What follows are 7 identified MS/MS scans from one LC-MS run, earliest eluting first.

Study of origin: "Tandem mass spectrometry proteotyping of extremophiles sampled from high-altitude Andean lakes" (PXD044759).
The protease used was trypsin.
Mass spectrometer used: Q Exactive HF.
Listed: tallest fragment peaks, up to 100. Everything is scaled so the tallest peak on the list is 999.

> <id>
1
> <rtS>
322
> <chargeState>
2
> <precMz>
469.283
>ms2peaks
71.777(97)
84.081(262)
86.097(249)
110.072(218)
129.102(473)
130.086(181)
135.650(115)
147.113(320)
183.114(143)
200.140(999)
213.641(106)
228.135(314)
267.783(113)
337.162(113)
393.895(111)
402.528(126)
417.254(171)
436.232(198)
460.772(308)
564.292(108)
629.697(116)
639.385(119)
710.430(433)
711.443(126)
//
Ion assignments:
- 147.113: y1+ +K
- 710.430: y6+
- 228.135: b2+ +NI
- 436.232: b4+ +AH
- 564.292: b5+ +Q
- 129.102: y1-H2O+
- 130.086: y1-NH3+
- 200.140: a2+
- 460.772: prec-NH3++
- 337.162: internal AHQ
- 84.081: imm. K-NH3
- 86.097: imm. L/I
- 110.072: imm. H
Top candidate: NIAHQVKK [85%]
Bonds covered: 4 of 7
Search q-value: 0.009

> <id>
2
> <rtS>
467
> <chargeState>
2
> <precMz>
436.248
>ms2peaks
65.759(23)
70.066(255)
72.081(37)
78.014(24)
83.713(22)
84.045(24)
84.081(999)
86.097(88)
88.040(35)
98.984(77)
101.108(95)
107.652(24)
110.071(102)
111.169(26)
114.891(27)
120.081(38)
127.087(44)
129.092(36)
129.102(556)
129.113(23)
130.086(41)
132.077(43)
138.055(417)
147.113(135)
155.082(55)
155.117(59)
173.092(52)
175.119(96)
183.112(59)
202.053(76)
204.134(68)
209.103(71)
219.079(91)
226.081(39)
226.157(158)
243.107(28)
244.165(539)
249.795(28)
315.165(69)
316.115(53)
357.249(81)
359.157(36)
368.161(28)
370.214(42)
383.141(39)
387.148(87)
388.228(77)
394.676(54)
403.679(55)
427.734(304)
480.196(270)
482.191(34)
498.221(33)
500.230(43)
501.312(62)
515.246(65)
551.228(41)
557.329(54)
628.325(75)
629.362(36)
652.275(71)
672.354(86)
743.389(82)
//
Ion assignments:
- 147.113: y1+ +K
- 244.165: y2+ +P
- 357.249: y3+ +L
- 557.329: y5+ +AE
- 672.354: y6+ +D
- 743.389: y7+ +A
- 315.165: b3+ +KAD
- 515.246: b5+ +AE
- 628.325: b6+ +L
- 129.102: y1-H2O+
- 130.086: y1-NH3+
- 226.157: y2-H2O+
- 183.112: b2-NH3+
- 498.221: b5-NH3+
- 101.108: a1+
- 427.734: prec-NH3++
- 316.115: internal DAE
- 387.148: internal ADAE
- 70.066: imm. P
- 84.045: imm. E-H2O
- 84.081: imm. K-NH3
- 86.097: imm. L/I
- 88.040: imm. D
Top candidate: KADAELPK [99%]
Bonds covered: 6 of 7
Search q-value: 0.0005

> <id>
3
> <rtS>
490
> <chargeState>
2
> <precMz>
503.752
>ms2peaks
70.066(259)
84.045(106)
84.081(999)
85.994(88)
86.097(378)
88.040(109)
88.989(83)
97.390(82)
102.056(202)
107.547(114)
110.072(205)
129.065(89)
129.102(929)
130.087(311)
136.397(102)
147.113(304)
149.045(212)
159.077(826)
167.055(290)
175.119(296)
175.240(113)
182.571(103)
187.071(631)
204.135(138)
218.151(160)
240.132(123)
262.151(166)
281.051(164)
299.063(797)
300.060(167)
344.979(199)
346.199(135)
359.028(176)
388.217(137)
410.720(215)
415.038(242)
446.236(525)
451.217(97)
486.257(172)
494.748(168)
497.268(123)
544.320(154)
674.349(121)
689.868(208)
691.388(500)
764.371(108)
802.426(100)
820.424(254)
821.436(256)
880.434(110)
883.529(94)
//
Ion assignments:
- 147.113: y1+ +K
- 204.135: y2+ +G
- 388.217: y4+ +PS
- 544.320: y5+ +R
- 691.388: y6+ +F
- 346.199: y6++
- 820.424: y7+ +E
- 410.720: y7++
- 446.236: y8++ +A
- 187.071: b2+ +DA
- 129.102: y1-H2O+
- 130.087: y1-NH3+
- 802.426: y7-H2O+
- 88.040: a1+
- 159.077: a2+
- 494.748: prec-H2O++
- 70.066: imm. P
- 84.045: imm. E-H2O
- 84.081: imm. K-NH3
- 102.056: imm. E
Top candidate: DAEFRPSGK [98%]
Bonds covered: 7 of 8
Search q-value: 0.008

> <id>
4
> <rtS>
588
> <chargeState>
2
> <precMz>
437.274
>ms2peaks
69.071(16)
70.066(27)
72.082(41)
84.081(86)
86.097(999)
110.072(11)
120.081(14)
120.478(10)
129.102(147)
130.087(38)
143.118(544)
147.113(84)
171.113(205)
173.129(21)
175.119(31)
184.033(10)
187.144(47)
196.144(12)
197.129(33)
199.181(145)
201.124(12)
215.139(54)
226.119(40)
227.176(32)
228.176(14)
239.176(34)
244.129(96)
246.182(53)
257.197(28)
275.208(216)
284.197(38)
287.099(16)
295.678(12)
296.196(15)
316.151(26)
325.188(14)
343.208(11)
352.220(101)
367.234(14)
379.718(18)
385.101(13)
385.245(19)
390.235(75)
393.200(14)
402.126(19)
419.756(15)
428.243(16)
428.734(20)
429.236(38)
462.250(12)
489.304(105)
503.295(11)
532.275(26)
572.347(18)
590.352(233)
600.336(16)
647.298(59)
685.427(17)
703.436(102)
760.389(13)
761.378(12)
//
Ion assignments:
- 147.113: y1+ +K
- 275.208: y2+ +K
- 390.235: y3+ +D
- 489.304: y4+ +V
- 590.352: y5+ +T
- 295.678: y5++
- 703.436: y6+ +L
- 352.220: y6++
- 171.113: b2+ +GL
- 284.197: b3+ +L
- 385.245: b4+ +T
- 129.102: y1-H2O+
- 130.087: y1-NH3+
- 257.197: y2-H2O+
- 685.427: y6-H2O+
- 367.234: b4-H2O+
- 143.118: a2+
- 173.129: internal TV-CO
- 187.144: internal LT-CO
- 197.129: internal LT-H2O
- 199.181: internal LL-CO
- 201.124: internal TV
- 215.139: internal LT
- 227.176: internal LL
- 244.129: internal DK
- 316.151: internal TVD
- 429.236: internal LTVD
- 72.082: imm. V
- 84.081: imm. K-NH3
- 86.097: imm. L/I
Top candidate: GLLTVDKK [95%]
Bonds covered: 6 of 7
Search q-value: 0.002

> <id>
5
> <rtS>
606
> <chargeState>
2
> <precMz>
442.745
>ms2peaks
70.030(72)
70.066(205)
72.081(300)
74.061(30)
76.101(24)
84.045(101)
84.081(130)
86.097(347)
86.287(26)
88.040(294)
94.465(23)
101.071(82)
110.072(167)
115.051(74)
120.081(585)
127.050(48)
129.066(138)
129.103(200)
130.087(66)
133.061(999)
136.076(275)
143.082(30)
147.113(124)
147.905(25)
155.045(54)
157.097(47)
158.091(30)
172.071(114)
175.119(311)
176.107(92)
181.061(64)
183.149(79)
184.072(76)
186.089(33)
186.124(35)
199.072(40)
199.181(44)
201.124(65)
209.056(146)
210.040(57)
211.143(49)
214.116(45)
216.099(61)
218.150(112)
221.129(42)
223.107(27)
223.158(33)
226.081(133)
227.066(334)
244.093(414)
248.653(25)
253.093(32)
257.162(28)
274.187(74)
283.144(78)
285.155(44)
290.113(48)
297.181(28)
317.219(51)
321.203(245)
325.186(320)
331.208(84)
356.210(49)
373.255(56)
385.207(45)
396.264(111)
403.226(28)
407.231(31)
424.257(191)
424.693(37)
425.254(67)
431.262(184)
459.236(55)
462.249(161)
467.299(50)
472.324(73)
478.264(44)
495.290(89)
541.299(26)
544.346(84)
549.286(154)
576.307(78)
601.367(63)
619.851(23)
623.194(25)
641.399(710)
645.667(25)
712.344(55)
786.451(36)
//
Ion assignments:
- 147.113: y1+ +K
- 218.150: y2+ +A
- 317.219: y3+ +V
- 431.262: y4+ +N
- 544.346: y5+ +L
- 641.399: y6+ +P
- 321.203: y6++
- 244.093: b2+ +DQ
- 129.103: y1-H2O+
- 130.087: y1-NH3+
- 201.124: y2-NH3+
- 226.081: b2-H2O+
- 227.066: b2-NH3+
- 88.040: a1+
- 216.099: a2+
- 285.155: internal NVA
- 325.186: internal PLN
- 424.257: internal PLNV
- 495.290: internal PLNVA
- 70.066: imm. P
- 72.081: imm. V
- 84.045: imm. Q-NH3
- 84.081: imm. K-NH3
- 86.097: imm. L/I
- 101.071: imm. Q
Top candidate: DQPLNVAK [95%]
Bonds covered: 6 of 7
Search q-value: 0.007

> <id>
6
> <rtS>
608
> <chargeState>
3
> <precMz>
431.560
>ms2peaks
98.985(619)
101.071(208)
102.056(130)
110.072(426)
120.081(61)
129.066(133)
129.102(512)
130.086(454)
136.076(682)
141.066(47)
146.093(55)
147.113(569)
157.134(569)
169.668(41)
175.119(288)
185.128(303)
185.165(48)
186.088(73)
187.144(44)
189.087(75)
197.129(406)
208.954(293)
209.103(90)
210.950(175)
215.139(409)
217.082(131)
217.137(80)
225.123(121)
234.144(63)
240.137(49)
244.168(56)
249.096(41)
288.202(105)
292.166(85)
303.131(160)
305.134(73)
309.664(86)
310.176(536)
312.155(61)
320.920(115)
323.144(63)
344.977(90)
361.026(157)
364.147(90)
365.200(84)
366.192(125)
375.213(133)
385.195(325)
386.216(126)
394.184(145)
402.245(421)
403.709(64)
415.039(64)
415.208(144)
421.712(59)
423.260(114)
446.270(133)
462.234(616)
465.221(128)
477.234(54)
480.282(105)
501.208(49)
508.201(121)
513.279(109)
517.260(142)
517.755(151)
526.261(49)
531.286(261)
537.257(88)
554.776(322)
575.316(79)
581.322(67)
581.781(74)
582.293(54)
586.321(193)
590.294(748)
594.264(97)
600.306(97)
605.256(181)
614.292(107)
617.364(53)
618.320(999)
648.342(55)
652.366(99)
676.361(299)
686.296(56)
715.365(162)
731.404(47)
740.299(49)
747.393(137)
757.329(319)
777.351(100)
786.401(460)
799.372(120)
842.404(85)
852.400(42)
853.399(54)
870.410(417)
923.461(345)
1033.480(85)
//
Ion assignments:
- 147.113: y1+ +K
- 310.176: y2+ +Y
- 423.260: y3+ +L
- 586.321: y4+ +Y
- 715.365: y5+ +E
- 786.401: y6+ +A
- 923.461: y7+ +H
- 462.234: y7++
- 526.261: y8++ +Q
- 554.776: y9++ +G
- 590.294: y10++ +A
- 185.128: b2+ +IA
- 870.410: b8+
- 129.102: y1-H2O+
- 130.086: y1-NH3+
- 292.166: y2-H2O+
- 385.195: y6-NH3++
- 517.260: y8-H2O++
- 517.755: y8-NH3++
- 581.781: y10-NH3++
- 852.400: b8-H2O+
- 157.134: a2+
- 129.066: internal AG
- 186.088: internal GQ
- 209.103: internal HA
- 323.144: internal GQH
- 364.147: internal AEY
- 394.184: internal AGQH
- 477.234: internal AEYL
- 501.208: internal HAEY
- 101.071: imm. Q
- 102.056: imm. E
- 110.072: imm. H
- 136.076: imm. Y
Top candidate: IAGQHAEYLYK [99%]
Bonds covered: 10 of 10
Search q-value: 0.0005

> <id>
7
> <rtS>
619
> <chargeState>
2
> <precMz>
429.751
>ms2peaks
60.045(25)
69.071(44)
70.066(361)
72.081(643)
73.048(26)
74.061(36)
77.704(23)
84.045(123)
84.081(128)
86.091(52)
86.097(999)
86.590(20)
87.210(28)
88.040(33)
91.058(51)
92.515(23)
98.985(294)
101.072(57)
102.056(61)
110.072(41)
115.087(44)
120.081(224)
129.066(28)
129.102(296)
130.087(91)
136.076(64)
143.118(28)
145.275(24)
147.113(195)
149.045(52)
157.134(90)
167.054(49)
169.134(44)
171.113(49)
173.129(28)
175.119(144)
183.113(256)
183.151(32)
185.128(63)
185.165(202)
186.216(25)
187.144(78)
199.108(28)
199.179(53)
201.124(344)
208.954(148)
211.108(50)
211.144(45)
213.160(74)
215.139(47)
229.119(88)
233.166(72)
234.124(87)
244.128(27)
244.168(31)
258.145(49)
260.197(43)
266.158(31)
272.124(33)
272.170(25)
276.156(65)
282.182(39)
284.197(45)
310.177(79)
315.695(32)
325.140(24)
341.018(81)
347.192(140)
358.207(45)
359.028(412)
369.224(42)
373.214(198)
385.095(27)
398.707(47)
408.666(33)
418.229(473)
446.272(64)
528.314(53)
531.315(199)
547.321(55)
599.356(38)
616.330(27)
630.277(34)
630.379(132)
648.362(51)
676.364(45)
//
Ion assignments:
- 147.113: y1+ +K
- 276.156: y2+ +E
- 347.192: y3+ +A
- 418.229: y4+ +A
- 531.315: y5+ +I
- 266.158: y5++
- 630.379: y6+ +V
- 315.695: y6++
- 229.119: b2+ +EV
- 129.102: y1-H2O+
- 130.087: y1-NH3+
- 258.145: y2-H2O+
- 211.108: b2-H2O+
- 310.177: b3-H2O+
- 102.056: a1+
- 201.124: a2+
- 157.134: internal IA-CO
- 185.128: internal IA
- 185.165: internal VI-CO
- 213.160: internal VI
- 272.124: internal AAE
- 284.197: internal VIA
- 72.081: imm. V
- 84.045: imm. E-H2O
- 84.081: imm. K-NH3
- 86.097: imm. L/I
Top candidate: EVVIAAEK [90%]
Bonds covered: 6 of 7
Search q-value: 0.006